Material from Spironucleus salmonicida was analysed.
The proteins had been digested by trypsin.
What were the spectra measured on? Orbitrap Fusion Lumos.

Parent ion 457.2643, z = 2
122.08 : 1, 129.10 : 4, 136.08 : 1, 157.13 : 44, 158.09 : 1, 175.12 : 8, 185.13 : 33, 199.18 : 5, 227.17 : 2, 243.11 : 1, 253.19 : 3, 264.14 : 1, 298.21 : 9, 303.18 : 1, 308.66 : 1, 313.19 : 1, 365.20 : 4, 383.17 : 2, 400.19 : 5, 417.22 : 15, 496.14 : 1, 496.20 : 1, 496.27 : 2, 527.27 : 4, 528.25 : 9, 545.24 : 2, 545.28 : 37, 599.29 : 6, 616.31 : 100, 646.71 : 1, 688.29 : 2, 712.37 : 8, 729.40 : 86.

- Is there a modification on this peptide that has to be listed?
  The answer is no.

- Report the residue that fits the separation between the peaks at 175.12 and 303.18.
  Peak-to-peak difference 128.06; matches glutamine (Q), residue mass 128.06.

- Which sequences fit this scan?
  #1 ALLAQNQR (confidence 99%)

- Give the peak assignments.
  175.12 y1, 303.18 y2, 417.22 y3, 545.28 y4, 616.31 y5, 308.66 y5^2, 729.40 y6, 365.20 y6^2, 185.13 b2, 298.21 b3, 158.09 y1-17, 400.19 y3-17, 527.27 y4-18, 528.25 y4-17, 599.29 y5-17, 712.37 y6-17, 157.13 a2, 199.18 LL-28 internal, 227.17 LL internal, 243.11 QN internal, 313.19 LAQ internal